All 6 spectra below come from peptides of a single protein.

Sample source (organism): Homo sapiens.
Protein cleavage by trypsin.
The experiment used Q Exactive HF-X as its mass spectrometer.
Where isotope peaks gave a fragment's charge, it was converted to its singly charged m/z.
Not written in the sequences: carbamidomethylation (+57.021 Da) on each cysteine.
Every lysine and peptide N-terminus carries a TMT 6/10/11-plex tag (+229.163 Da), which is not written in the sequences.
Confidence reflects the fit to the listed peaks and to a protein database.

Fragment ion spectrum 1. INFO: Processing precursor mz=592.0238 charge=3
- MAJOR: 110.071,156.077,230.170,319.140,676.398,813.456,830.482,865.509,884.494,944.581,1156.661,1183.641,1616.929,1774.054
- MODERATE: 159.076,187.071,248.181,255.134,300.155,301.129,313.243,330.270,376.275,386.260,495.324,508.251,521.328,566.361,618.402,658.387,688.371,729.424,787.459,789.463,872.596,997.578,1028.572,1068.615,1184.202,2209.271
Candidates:
#1 LEKDPDLEK (confidence 98%)
Fragment annotation: 376.275 is y1; 618.402 is y3; 830.482 is y5; 944.581 is b4; 1156.661 is b6; 813.456 is y5-NH3; 1774.054 is precursor; 230.170 is intact tag

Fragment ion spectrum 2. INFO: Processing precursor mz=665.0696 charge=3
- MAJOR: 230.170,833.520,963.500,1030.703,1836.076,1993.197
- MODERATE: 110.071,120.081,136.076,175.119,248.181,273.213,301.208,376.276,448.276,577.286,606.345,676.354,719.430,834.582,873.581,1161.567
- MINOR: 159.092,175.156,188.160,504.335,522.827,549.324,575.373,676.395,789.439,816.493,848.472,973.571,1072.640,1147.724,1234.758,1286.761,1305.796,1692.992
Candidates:
#1 AFTGIEDPVTKK (confidence 99%)
Fragment annotation: 376.276 is y1; 834.582 is y3; 1030.703 is y5; 1692.992 is y11; 301.208 is b1; 448.276 is b2; 549.324 is b3; 606.345 is b4; 719.430 is b5; 848.472 is b6; 963.500 is b7; 273.213 is a1; 1993.197 is precursor; 120.081 is imm. F; 230.170 is intact tag

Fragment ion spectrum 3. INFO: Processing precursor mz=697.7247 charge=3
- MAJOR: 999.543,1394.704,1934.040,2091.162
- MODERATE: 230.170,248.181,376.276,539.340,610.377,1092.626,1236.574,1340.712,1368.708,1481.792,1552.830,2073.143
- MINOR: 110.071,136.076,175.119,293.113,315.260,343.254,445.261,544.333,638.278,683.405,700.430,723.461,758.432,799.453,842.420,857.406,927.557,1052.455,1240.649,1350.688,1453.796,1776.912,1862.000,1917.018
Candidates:
#1 SQVRPSDGPSQIAYK (confidence 99%)
Fragment annotation: 376.276 is y1; 539.340 is y2; 610.377 is y3; 723.461 is y4; 1092.626 is y8; 445.261 is b2; 544.333 is b3; 700.430 is b4; 999.543 is b7; 1240.649 is b10; 1368.708 is b11; 1481.792 is b12; 1552.830 is b13; 683.405 is b4-NH3; 1350.688 is b11-H2O; 1340.712 is a11; 1453.796 is a12; 2091.162 is precursor; 136.076 is imm. Y; 230.170 is intact tag

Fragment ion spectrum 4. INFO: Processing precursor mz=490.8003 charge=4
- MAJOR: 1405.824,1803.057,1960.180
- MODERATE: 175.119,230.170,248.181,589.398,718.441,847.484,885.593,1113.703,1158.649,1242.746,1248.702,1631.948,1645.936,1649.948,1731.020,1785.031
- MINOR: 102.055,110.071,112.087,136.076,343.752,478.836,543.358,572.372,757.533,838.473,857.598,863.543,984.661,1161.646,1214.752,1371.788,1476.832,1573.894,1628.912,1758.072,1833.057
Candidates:
#1 VKAQVEEEGKR (confidence 99%)
Fragment annotation: 175.119 is y1; 589.398 is y3; 718.441 is y4; 847.484 is y5; 1631.948 is y10; 343.752 is b2++; 757.533 is b3; 885.593 is b4; 984.661 is b5; 1113.703 is b6; 1242.746 is b7; 1371.788 is b8; 572.372 is y3-NH3; 857.598 is a4; 1214.752 is a7; 1960.180 is precursor; 102.055 is imm. E; 112.087 is imm. R-NH3; 230.170 is intact tag

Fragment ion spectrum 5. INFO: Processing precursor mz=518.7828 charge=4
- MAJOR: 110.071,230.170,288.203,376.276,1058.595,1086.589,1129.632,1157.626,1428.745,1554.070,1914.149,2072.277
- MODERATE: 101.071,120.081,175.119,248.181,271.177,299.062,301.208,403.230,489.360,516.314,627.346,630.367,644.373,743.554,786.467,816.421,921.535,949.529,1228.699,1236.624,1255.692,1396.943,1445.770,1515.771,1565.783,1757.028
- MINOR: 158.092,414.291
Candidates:
#1 ALTDRYHAVGDQLDLR (confidence 99%)
Fragment annotation: 175.119 is y1; 288.203 is y2; 403.230 is y3; 516.314 is y4; 644.373 is y5; 816.421 is y7; 301.208 is b1; 414.291 is b2; 630.367 is b4; 786.467 is b5; 949.529 is b6; 1086.589 is b7; 1157.626 is b8; 1428.745 is b11; 158.092 is y1-NH3; 271.177 is y2-NH3; 627.346 is y5-NH3; 921.535 is a6; 1058.595 is a7; 1129.632 is a8; 101.071 is imm. Q; 110.071 is imm. H; 230.170 is intact tag

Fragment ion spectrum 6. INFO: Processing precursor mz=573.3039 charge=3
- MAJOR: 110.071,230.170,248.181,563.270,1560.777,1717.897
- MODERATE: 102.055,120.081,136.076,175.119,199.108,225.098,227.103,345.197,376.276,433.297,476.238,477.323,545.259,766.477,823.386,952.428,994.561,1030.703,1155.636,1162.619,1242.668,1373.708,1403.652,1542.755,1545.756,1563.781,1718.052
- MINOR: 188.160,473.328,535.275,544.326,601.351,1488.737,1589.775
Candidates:
#1 DMSPYEAYKR (confidence 99%)
Fragment annotation: 175.119 is y1; 766.477 is y4; 1155.636 is y7; 1242.668 is y8; 1373.708 is y9; 345.197 is b1; 476.238 is b2; 563.270 is b3; 823.386 is b5; 952.428 is b6; 545.259 is b3-H2O; 535.275 is a3; 1717.897 is precursor; 102.055 is imm. E; 136.076 is imm. Y; 230.170 is intact tag

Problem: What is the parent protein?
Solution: Envoplakin (EVPL, Q92817).